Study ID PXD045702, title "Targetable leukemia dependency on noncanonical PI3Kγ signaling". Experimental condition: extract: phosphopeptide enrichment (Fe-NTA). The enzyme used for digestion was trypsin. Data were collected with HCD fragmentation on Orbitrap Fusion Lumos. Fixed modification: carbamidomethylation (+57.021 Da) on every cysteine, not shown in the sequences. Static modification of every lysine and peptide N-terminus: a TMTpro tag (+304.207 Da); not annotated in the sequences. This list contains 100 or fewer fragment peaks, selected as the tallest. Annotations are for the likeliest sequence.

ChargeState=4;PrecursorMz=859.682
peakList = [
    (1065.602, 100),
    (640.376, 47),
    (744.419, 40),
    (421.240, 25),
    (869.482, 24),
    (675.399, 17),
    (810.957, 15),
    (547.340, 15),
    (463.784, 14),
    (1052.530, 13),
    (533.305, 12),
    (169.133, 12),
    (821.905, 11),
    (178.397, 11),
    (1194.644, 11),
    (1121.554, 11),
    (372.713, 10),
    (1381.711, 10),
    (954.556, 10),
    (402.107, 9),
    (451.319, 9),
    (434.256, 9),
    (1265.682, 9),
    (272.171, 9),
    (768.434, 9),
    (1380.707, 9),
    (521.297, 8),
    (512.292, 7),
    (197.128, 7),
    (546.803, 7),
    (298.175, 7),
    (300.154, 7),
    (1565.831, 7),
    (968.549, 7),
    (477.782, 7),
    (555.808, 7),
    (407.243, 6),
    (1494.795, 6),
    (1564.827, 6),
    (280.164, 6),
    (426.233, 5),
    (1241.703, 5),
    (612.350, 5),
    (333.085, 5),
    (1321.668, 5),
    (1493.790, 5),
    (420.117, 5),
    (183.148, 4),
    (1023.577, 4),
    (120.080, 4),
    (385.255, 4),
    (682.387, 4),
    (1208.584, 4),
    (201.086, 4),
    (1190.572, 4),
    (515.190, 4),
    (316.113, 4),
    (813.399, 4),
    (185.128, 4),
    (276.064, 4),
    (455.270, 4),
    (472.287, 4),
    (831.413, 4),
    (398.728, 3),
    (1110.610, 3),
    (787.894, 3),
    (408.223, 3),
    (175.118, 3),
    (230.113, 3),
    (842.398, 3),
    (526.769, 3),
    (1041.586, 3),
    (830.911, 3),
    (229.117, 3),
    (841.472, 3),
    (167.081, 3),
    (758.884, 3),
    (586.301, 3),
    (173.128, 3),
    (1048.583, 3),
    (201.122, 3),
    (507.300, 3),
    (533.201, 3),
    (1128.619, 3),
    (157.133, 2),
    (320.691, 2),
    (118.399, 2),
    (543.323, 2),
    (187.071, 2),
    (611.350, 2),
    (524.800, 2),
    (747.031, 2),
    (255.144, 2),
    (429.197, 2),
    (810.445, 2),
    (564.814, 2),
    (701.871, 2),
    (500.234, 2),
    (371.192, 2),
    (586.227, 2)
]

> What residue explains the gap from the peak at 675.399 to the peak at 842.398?
Observed 166.999, residue mass 166.998, matched to serine (S) with phosphorylation.

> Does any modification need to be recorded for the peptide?
Yes. Modification(s): phosphorylation on S4.

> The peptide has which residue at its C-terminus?
R (arginine).

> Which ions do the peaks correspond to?
175.118: y1+ +R, 272.171: y2+ +P, 385.255: y3+ +L, 472.287: y4+ +S, 543.323: y5+ +A, 640.376: y6+ +P, 320.691: y6++, 768.434: y7+ +Q, 869.482: y8+ +T, 968.549: y9+ +V, 1065.602: y10+ +P, 533.305: y10++, 1194.644: y11+ +E, 1265.682: y12+ +A, 1380.707: y13+ +D, 1493.790: y14+ +L, 1564.827: y15+ +A, 434.256: b1+ +E, 547.340: b2+ +I, 675.399: b3+ +Q, 842.398: b4+ +S(+79.97), 1052.530: b6+ +PL, 255.144: y2-NH3+, 1048.583: y10-NH3+, 744.419: b4-H3PO4+, 841.472: b5-H3PO4+, 954.556: b6-H3PO4+, 1041.586: b7-H3PO4+, 1121.554: b7-H2O+, 1128.619: b8-H3PO4+, 1208.584: b8-H2O+, 1241.703: b9-H3PO4+, 1321.668: b9-H2O+, 157.133: internal-IA-CO, 169.133: internal-PV-CO, 173.128: internal-LS-CO, 185.128: internal-IA, 187.071: internal-DA, 197.128: internal-PV, 201.086: internal-AE, 201.122: internal-LS, 229.117: internal-LD, 230.113: internal-TQ, 276.064: internal-CD, 280.164: internal-PLS-H2O, 298.175: internal-PLS, 300.154: internal-ALD, 316.113: internal-DAE, 333.085: internal-CDG, 371.192: internal-ALDA, 420.117: internal-CDGS, 426.233: internal-PVTQ, 429.197: internal-LDAE, 1381.711: y13+ 13C, 1494.795: y14+ 13C, 1565.831: y15+ 13C

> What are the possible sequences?
EIQS(+79.97)PLSSICDGSIALDAEPVTQPASLPR (prob. 0.99)